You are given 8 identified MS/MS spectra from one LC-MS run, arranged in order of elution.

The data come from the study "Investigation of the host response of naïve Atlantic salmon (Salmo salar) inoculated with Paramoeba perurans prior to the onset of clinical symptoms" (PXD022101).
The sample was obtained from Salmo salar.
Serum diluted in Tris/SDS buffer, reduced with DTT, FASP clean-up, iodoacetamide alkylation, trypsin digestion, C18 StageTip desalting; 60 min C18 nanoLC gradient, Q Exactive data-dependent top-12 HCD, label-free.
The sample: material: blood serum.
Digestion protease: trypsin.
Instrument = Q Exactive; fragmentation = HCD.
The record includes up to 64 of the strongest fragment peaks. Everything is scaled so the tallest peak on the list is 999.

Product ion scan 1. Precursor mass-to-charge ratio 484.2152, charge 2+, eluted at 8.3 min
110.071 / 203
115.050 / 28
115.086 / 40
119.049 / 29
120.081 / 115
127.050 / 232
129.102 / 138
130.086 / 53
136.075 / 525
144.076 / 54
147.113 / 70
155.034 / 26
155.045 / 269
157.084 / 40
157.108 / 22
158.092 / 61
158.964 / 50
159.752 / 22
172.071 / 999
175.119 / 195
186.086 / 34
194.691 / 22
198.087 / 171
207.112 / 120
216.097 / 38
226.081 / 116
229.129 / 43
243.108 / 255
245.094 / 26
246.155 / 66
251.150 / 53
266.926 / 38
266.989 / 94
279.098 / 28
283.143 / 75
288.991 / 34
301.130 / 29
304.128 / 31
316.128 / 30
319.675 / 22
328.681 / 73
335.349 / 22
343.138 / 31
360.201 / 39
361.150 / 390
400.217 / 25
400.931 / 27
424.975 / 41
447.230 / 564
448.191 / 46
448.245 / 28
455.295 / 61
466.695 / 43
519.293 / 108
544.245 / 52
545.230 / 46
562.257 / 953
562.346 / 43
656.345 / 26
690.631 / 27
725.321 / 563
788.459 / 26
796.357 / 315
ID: GNAYDSNAR, probability 99%
Mods: none
Formula: C38H58N14O16
Explained intensity: 65%
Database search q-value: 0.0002
Species: Salmo salar
Matched peaks:
| m/z | ion |
|---|---|
| 136.075 | immonium Y |
| 144.076 | a2 |
| 155.045 | b2-NH3 |
| 157.108 | y1-H2O |
| 158.092 | y1-NH3 |
| 172.071 | b2 |
| 175.119 | y1 |
| 186.086 | int NA |
| 226.081 | b3-NH3 |
| 229.129 | y2-NH3 |
| 243.108 | b3 |
| 246.155 | y2 |
| 279.098 | int YD |
| 360.201 | y3 |
| 447.230 | y4 |
| 544.245 | y5-H2O |
| 545.230 | y5-NH3 |
| 562.257 | y5 |
| 725.321 | y6 |
| 796.357 | y7 |

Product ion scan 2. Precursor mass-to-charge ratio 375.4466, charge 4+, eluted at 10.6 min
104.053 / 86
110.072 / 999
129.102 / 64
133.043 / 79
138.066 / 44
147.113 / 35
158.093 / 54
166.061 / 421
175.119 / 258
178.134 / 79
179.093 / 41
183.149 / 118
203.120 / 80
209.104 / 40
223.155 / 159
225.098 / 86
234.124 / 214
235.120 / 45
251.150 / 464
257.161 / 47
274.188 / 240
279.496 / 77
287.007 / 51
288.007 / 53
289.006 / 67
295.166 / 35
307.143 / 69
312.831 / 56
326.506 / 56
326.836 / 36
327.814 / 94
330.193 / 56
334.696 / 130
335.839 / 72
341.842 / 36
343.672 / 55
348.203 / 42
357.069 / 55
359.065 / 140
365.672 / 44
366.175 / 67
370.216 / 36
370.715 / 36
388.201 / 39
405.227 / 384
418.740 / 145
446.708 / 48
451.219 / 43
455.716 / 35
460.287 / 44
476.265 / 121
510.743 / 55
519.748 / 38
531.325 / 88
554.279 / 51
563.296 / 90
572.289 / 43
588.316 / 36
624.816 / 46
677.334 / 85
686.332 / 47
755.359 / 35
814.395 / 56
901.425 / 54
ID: IHPLHSHNSAMVR, probability 99%
Mods: none
Formula: C64H103N23O17S
Explained intensity: 58%
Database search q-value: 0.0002
Species: Salmo salar
Matched peaks:
| m/z | ion |
|---|---|
| 104.053 | immonium M |
| 110.072 | immonium H |
| 158.093 | y1-NH3 |
| 175.119 | y1 |
| 203.120 | y3 2+ |
| 223.155 | a2 |
| 225.098 | int HS |
| 235.120 | int HP |
| 251.150 | b2 |
| 257.161 | y2-NH3 |
| 274.188 | y2 |
| 312.831 | b8 3+ |
| 330.193 | b3-H2O |
| 341.842 | b9 3+ |
| 348.203 | b3 |
| 388.201 | y3-NH3 |
| 405.227 | y3 |
| 451.219 | y8 2+ |
| 476.265 | y4 |
| 510.743 | y9-H2O 2+ |
| 519.748 | y9 2+ |
| 563.296 | y5 |
| 572.289 | int PLHSH |
| 624.816 | y11 2+ |
| 677.334 | y6 |
| 686.332 | int PLHSHN |
| 814.395 | y7 |
| 901.425 | y8 |

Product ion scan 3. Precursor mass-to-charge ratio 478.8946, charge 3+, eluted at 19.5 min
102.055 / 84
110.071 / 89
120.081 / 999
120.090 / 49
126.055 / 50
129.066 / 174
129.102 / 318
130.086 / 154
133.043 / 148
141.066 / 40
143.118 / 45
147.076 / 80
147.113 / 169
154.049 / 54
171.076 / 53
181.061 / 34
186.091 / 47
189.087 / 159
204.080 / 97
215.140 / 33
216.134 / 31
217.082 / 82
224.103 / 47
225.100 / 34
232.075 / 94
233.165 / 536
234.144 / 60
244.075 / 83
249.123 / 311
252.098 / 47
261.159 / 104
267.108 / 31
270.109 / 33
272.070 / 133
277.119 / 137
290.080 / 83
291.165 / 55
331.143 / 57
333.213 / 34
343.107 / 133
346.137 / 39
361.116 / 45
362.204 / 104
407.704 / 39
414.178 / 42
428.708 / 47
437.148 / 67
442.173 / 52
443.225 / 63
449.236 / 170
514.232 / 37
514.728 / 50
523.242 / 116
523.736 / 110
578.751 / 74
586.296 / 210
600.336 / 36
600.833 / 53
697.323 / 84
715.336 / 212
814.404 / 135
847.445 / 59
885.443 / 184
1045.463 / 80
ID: IFEC(+57.02)AVEHSAGSK, probability 99%
Mods: carbamidomethylation on C4
Formula: C61H95N17O21S
Explained intensity: 80%
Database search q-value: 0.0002
Matched peaks:
| m/z | ion |
|---|---|
| 102.055 | immonium E |
| 110.071 | immonium H |
| 120.081 | immonium F |
| 129.066 | int AG |
| 129.102 | y1-H2O |
| 130.086 | y1-NH3 |
| 133.043 | immonium C(cam) |
| 147.113 | y1 |
| 204.080 | int C(+57.02)A-CO |
| 216.134 | y2-H2O |
| 225.100 | int HS |
| 232.075 | int C(+57.02)A |
| 233.165 | a2 |
| 234.144 | y2 |
| 249.123 | int FE-CO |
| 261.159 | b2 |
| 267.108 | int EH |
| 272.070 | int EC(+57.02)-H2O |
| 277.119 | int FE |
| 290.080 | int EC(+57.02) |
| 291.165 | y3 |
| 331.143 | int C(+57.02)AV |
| 343.107 | int EC(+57.02)A-H2O |
| 361.116 | int EC(+57.02)A |
| 362.204 | y4 |
| 407.704 | y8 2+ |
| 437.148 | int FEC(+57.02) |
| 443.225 | y9 2+ |
| 449.236 | y5 |
| 514.232 | y10-H2O 2+ |
| 514.728 | y10-NH3 2+ |
| 523.242 | y10 2+ |
| 578.751 | y11-H2O 2+ |
| 586.296 | y6 |
| 697.323 | y7-H2O |
| 715.336 | y7 |
| 814.404 | y8 |
| 885.443 | y9 |
| 1045.463 | y10 |

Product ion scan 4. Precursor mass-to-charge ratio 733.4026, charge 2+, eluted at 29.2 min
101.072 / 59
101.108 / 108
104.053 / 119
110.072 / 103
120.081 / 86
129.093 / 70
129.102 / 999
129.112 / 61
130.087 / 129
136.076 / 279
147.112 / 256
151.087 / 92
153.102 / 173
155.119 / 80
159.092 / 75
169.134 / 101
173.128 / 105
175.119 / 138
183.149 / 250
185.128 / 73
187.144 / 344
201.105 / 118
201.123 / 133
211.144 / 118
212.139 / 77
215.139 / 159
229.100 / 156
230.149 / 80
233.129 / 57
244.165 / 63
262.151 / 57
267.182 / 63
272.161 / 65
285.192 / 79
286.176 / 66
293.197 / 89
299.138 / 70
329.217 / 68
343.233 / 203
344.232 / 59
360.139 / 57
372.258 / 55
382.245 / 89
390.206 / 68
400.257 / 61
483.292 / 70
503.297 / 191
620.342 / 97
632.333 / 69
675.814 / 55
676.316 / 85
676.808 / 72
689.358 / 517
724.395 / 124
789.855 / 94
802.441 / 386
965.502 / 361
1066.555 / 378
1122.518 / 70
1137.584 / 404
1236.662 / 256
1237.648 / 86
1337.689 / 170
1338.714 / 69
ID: KTVATYLGEIQSR, probability 99%
Mods: none
Formula: C64H108N18O21
Explained intensity: 47%
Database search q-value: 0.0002
Species: Salmo salar
Matched peaks:
| m/z | ion |
|---|---|
| 101.072 | immonium Q |
| 101.108 | a1 |
| 129.112 | immonium R |
| 136.076 | immonium Y |
| 173.128 | int TV-CO |
| 175.119 | y1 |
| 201.123 | int TV |
| 212.139 | b2-H2O |
| 230.149 | b2 |
| 262.151 | y2 |
| 272.161 | int TVA |
| 329.217 | b3 |
| 372.258 | a4 |
| 382.245 | b4-H2O |
| 390.206 | y3 |
| 400.257 | b4 |
| 483.292 | b5-H2O |
| 503.297 | y4 |
| 632.333 | y5 |
| 689.358 | y6 |
| 724.395 | precursor-H2O 2+ |
| 802.441 | y7 |
| 965.502 | y8 |
| 1066.555 | y9 |
| 1137.584 | y10 |
| 1236.662 | y11 |
| 1337.689 | y12 |

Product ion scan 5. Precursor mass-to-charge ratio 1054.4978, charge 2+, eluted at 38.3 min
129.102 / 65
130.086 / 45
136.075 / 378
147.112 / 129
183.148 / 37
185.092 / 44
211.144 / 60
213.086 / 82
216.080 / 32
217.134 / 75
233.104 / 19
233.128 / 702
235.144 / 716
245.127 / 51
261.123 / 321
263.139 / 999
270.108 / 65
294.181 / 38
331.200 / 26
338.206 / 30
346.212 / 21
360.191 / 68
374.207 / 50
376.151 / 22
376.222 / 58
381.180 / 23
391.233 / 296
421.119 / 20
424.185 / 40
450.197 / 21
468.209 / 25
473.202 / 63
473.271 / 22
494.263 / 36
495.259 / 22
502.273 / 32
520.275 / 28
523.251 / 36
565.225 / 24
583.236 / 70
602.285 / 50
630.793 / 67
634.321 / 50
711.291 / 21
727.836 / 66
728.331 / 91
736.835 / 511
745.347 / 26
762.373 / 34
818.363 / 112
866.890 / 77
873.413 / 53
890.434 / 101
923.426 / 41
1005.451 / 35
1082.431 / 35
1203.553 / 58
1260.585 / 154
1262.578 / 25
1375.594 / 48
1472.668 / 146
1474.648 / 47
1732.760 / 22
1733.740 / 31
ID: YVIPYPDGPTDQQNEPFK, probability 99%
Mods: none
Formula: C97H138N22O31
Explained intensity: 90%
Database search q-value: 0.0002
Species: Salmo salar
Matched peaks:
| m/z | ion |
|---|---|
| 129.102 | y1-H2O |
| 130.086 | y1-NH3 |
| 136.075 | immonium Y |
| 147.112 | y1 |
| 183.148 | int IP-CO |
| 185.092 | int PD-CO |
| 211.144 | int IP |
| 213.086 | int PD |
| 233.128 | int PY-CO |
| 235.144 | a2 |
| 245.127 | b2-H2O |
| 261.123 | int PY |
| 263.139 | b2 |
| 270.108 | int PDG |
| 294.181 | y2 |
| 374.207 | y3-NH3 |
| 376.151 | int YPD |
| 376.222 | b3 |
| 391.233 | y3 |
| 468.209 | int PDGPT |
| 473.202 | int PYPD |
| 473.271 | b4 |
| 502.273 | y4-H2O |
| 520.275 | y4 |
| 583.236 | int PDGPTD |
| 602.285 | y10 2+ |
| 630.793 | y11 2+ |
| 634.321 | y5 |
| 727.836 | y13-H2O 2+ |
| 728.331 | y13-NH3 2+ |
| 736.835 | y13 2+ |
| 745.347 | y6-NH3 |
| 762.373 | y6 |
| 818.363 | y14 2+ |
| 866.890 | y15 2+ |
| 873.413 | y7-NH3 |
| 890.434 | y7 |
| 923.426 | y16 2+ |
| 1005.451 | y8 |
| 1203.553 | y10 |
| 1260.585 | y11 |
| 1375.594 | y12 |
| 1472.668 | y13 |
| 1732.760 | y15 |

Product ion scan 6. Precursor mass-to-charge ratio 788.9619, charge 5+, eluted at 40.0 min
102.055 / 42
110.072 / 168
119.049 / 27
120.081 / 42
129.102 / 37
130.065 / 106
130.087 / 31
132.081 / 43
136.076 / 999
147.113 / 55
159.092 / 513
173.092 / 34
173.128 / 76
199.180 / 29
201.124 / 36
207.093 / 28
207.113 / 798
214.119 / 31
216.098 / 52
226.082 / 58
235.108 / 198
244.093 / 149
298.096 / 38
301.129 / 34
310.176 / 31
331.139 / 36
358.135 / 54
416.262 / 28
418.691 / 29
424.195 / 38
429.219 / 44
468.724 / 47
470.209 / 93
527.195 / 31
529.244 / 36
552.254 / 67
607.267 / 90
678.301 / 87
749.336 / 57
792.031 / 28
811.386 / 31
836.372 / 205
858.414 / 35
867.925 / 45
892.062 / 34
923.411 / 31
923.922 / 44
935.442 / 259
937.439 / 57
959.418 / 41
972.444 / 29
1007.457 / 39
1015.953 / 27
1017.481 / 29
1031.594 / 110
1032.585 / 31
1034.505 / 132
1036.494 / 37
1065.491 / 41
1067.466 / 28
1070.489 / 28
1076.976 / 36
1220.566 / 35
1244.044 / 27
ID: AYSQAHQVSLNSGYHFC(+57.02)GGSLVNENWVVSAAHC(+57.02)YK, probability 90%
Mods: carbamidomethylation on C17 and carbamidomethylation on C33
Formula: C173H250N50O53S2
Explained intensity: 79%
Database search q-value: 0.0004
Matched peaks:
| m/z | ion |
|---|---|
| 102.055 | immonium E |
| 110.072 | immonium H |
| 120.081 | immonium F |
| 129.102 | y1-H2O |
| 130.087 | y1-NH3 |
| 136.076 | immonium Y |
| 147.113 | y1 |
| 159.092 | immonium W |
| 173.128 | int SL-CO |
| 201.124 | int SL |
| 207.113 | a2 |
| 214.119 | int VN |
| 216.098 | int SQ |
| 226.082 | int NE-H2O |
| 235.108 | b2 |
| 244.093 | int NE |
| 298.096 | int HC(+57.02) |
| 301.129 | int YH |
| 310.176 | y2 |
| 331.139 | y5-NH3 2+ |
| 358.135 | int NEN |
| 418.691 | y7 2+ |
| 424.195 | int SQAH |
| 470.209 | y3 |
| 529.244 | int ENWV |
| 607.267 | y4 |
| 678.301 | y5 |
| 749.336 | y6 |
| 836.372 | y7 |
| 935.442 | y8 |
| 972.444 | b9 |
| 1017.481 | y9-NH3 |
| 1034.505 | y9 |
| 1067.466 | b20-H2O 2+ |

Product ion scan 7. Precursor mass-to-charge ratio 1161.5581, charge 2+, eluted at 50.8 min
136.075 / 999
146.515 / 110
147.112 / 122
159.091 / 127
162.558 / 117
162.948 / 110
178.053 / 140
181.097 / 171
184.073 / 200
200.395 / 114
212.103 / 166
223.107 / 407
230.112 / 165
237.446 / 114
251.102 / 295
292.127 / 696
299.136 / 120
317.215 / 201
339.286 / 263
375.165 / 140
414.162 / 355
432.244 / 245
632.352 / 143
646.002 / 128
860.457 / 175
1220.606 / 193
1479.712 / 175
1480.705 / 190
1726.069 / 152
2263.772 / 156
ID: SYYQTSISTASSWLDSIDGLK, probability 90%
Mods: none
Formula: C103H156N24O37
Explained intensity: 70%
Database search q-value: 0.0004
Species: Salmo salar
Matched peaks:
| m/z | ion |
|---|---|
| 136.075 | immonium Y |
| 147.112 | y1 |
| 159.091 | immonium W |
| 212.103 | int QT-H2O |
| 223.107 | a2 |
| 230.112 | int QT |
| 251.102 | b2 |
| 292.127 | int YQ |
| 317.215 | y3 |
| 414.162 | b3 |
| 432.244 | y4 |
| 632.352 | y6 |
| 860.457 | y8 |
| 1220.606 | y11 |
| 1479.712 | y14 |
| 1480.705 | y14 isotope |

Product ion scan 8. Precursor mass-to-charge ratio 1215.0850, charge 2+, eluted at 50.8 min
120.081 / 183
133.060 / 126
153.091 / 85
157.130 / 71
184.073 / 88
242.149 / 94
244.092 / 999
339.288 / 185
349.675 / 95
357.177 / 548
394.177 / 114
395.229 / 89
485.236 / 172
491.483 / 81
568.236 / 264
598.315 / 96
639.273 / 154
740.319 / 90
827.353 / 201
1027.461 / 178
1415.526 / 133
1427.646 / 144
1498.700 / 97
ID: DQILGAFWAGETLSLSTASSSC(+57.02)K, probability 99%
Mods: carbamidomethylation on C22
Formula: C105H165N27O37S
Explained intensity: 74%
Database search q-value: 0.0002
Species: Salmo salar
Matched peaks:
| m/z | ion |
|---|---|
| 120.081 | immonium F |
| 242.149 | int QI |
| 244.092 | b2 |
| 357.177 | b3 |
| 394.177 | y3 |
| 568.236 | y5 |
| 598.315 | b6 |
| 639.273 | y6 |
| 740.319 | y7 |
| 827.353 | y8 |
| 1027.461 | y10 |
| 1427.646 | y14 |
| 1498.700 | y15 |